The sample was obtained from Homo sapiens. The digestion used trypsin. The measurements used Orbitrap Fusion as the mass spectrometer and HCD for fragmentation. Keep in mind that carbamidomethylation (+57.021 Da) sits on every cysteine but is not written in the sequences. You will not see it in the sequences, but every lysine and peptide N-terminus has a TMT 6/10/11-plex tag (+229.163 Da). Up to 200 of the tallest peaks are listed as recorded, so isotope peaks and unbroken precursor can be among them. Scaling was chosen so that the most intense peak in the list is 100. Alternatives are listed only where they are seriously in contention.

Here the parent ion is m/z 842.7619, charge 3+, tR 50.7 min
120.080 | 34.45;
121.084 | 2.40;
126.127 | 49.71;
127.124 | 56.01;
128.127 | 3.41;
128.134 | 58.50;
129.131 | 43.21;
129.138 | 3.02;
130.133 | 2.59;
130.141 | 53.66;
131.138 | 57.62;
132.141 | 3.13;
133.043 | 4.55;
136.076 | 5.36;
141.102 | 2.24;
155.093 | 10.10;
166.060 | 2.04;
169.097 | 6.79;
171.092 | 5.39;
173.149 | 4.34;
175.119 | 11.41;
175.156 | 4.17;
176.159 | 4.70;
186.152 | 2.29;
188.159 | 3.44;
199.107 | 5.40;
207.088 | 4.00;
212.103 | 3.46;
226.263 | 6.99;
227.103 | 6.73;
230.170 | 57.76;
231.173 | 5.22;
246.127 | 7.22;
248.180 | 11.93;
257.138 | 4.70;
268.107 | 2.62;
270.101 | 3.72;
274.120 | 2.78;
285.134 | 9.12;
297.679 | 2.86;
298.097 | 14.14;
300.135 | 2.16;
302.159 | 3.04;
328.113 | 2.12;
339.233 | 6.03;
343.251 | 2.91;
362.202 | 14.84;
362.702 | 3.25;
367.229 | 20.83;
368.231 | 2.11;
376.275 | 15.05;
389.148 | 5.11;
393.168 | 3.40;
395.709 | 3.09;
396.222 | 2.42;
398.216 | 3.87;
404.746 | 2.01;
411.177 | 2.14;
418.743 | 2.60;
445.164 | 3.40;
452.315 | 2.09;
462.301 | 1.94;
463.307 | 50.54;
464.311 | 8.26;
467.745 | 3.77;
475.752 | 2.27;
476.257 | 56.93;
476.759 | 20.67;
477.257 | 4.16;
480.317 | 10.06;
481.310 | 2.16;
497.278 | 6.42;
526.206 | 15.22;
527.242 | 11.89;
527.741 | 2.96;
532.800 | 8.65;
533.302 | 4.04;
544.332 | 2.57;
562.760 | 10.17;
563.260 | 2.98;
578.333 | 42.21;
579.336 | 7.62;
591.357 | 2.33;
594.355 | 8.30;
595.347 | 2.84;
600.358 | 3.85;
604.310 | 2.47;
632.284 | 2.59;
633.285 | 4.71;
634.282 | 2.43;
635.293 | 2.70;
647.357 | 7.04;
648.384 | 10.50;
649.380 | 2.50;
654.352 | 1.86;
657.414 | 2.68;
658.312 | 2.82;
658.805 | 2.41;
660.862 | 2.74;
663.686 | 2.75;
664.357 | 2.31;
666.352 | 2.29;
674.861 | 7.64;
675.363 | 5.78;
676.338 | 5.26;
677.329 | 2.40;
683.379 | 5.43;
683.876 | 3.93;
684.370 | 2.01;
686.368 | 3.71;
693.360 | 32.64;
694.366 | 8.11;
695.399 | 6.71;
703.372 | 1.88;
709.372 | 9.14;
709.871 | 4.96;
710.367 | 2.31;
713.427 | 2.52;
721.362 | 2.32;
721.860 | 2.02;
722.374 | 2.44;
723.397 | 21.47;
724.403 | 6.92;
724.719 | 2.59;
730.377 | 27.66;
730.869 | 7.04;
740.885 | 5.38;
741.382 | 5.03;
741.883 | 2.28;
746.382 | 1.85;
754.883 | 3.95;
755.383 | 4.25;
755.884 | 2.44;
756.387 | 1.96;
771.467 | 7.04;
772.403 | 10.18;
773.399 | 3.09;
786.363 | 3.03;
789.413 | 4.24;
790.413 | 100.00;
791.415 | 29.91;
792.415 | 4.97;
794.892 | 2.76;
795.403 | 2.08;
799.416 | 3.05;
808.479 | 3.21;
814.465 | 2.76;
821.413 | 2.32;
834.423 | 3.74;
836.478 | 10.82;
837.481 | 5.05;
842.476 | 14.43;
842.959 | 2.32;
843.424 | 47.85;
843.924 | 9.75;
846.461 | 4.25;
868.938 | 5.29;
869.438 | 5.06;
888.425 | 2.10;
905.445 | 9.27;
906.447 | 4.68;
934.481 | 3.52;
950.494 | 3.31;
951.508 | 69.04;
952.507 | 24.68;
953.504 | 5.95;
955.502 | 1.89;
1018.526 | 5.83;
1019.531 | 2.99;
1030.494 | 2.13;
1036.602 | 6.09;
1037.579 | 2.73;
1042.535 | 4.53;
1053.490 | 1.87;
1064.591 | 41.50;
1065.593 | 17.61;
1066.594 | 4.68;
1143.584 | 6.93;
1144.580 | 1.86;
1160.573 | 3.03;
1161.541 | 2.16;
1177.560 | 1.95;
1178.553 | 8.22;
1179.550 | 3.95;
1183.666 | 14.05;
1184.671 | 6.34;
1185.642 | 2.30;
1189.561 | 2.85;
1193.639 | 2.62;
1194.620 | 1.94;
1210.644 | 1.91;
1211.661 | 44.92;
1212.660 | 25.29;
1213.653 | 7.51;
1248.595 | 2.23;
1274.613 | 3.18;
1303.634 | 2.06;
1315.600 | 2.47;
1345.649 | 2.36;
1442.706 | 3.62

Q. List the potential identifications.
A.
1. HLNEIDLFHCIDPN(+0.98)DSK (99%)

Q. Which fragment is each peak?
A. Imm-F 120.08, Imm-F iso1 121.08, tag reporter 126.13, tag reporter 127.12, tag reporter 128.13, tag reporter 128.13, tag reporter 129.13, tag reporter 129.14, tag reporter 130.13, tag reporter 130.14, tag reporter 131.14, tag reporter iso1 132.14, Imm-C(cam) 133.04, cleaved tag 230.17, cleaved tag iso1 231.17, int(CI-CO) 246.13, int(FH-CO) 257.14, int(HC-CO) 270.10, int(CI) 274.12, int(FH) 285.13, b3++ 297.68, int(HC) 298.10, int(DPN(+0.98)) 328.11, a1+ 339.23, b4++ 362.20, b4++ iso1 362.70, b1+ 367.23, b1+ iso1 368.23, y1+ 376.28, int(CID) 389.15, y5++ 395.71, int(LFH) 398.22, int(HCI) 411.18, b5++ 418.74, int(FHC) 445.16, a2+ 452.32, b2-H2O+ 462.30, y2+ 463.31, y2+ iso1 464.31, b6-NH3++ 467.75, b6++ 476.26, b6++ iso1 476.76, b6++ iso2 477.26, b2+ 480.32, int(HCID) 526.21, b7++ 532.80, b7++ iso1 533.30, y3+ 578.33, y3+ iso1 579.34, b3+ 594.36, y9++ 658.31, b9-NH3++ 666.35, b9++ 674.86, b9++ iso1 675.36, y4-NH3+ 676.34, y4+ 693.36, y4+ iso1 694.37, a4+ 695.40, b4+ 723.40, b4+ iso1 724.40, b10++ 754.88, b10++ iso1 755.38, b10++ iso2 755.88, b10++ iso3 756.39, y5-H2O+ 772.40, y5+ 790.41, y5+ iso1 791.42, y5+ iso2 792.42, b5+ 836.48, b5+ iso1 837.48, b12++ 868.94, b12++ iso1 869.44, y6+ 905.45, y6+ iso1 906.45, b6-NH3+ 934.48, b6+ 951.51, b6+ iso1 952.51, b6+ iso2 953.50, y7+ 1018.53, y7+ iso1 1019.53, a7+ 1036.60, b7+ 1064.59, b7+ iso1 1065.59, b7+ iso2 1066.59, y8+ 1178.55, y8+ iso1 1179.55, a8+ 1183.67, a8+ iso1 1184.67, b8-H2O+ 1193.64, b8+ 1211.66, b8+ iso1 1212.66, b8+ iso2 1213.65